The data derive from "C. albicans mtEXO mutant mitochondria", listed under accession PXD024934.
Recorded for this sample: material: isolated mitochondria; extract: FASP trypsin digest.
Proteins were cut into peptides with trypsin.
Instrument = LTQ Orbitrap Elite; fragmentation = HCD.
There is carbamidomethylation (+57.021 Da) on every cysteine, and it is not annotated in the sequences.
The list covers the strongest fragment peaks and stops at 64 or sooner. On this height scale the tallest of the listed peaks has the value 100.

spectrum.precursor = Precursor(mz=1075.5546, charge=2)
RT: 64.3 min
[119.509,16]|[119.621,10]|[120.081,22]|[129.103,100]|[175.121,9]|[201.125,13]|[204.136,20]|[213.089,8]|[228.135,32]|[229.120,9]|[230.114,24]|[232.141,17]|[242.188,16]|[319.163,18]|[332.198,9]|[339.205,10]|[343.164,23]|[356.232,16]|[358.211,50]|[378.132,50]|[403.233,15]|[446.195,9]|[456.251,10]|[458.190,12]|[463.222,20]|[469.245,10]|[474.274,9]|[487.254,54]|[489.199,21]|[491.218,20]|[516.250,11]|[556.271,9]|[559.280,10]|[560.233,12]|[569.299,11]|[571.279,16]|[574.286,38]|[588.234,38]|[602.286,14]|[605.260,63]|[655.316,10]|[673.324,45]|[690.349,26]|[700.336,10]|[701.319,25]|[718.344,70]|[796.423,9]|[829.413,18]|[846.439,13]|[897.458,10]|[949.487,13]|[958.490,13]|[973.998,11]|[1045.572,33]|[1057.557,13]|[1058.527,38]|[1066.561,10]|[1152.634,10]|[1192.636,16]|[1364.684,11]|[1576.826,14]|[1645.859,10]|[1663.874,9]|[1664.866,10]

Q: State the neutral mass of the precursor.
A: By the relation M = (m/z − 1.00728) × 2, M is 2149.095 Da.

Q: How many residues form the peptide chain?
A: Peptide length = 21 residues.

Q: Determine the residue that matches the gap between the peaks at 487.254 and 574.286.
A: Gap 87.032: serine (S), residue mass 87.032.

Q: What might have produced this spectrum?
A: DIKPDARPIADGDLVSPADGK [0.90]

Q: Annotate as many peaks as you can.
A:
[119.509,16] n/a|[119.621,10] n/a|[120.081,22] n/a|[129.103,100] y1-H2O|[175.121,9] n/a|[201.125,13] a2|[204.136,20] y2|[213.089,8] n/a|[228.135,32] n/a|[229.120,9] b2|[230.114,24] n/a|[232.141,17] n/a|[242.188,16] n/a|[319.163,18] y3|[332.198,9] n/a|[339.205,10] b3-H2O|[343.164,23] n/a|[356.232,16] n/a|[358.211,50] n/a|[378.132,50] n/a|[403.233,15] n/a|[446.195,9] n/a|[456.251,10] n/a|[458.190,12] n/a|[463.222,20] n/a|[469.245,10] y5-H2O|[474.274,9] n/a|[487.254,54] y5|[489.199,21] n/a|[491.218,20] n/a|[516.250,11] n/a|[556.271,9] y6-H2O|[559.280,10] n/a|[560.233,12] n/a|[569.299,11] b5|[571.279,16] n/a|[574.286,38] y6|[588.234,38] n/a|[602.286,14] n/a|[605.260,63] n/a|[655.316,10] n/a|[673.324,45] n/a|[690.349,26] n/a|[700.336,10] n/a|[701.319,25] n/a|[718.344,70] n/a|[796.423,9] n/a|[829.413,18] n/a|[846.439,13] n/a|[897.458,10] y18++|[949.487,13] n/a|[958.490,13] y10|[973.998,11] b19++|[1045.572,33] n/a|[1057.557,13] n/a|[1058.527,38] n/a|[1066.561,10] precursor-H2O++|[1152.634,10] n/a|[1192.636,16] b11|[1364.684,11] b13|[1576.826,14] b15|[1645.859,10] b16-H2O|[1663.874,9] b16|[1664.866,10] b16 iso1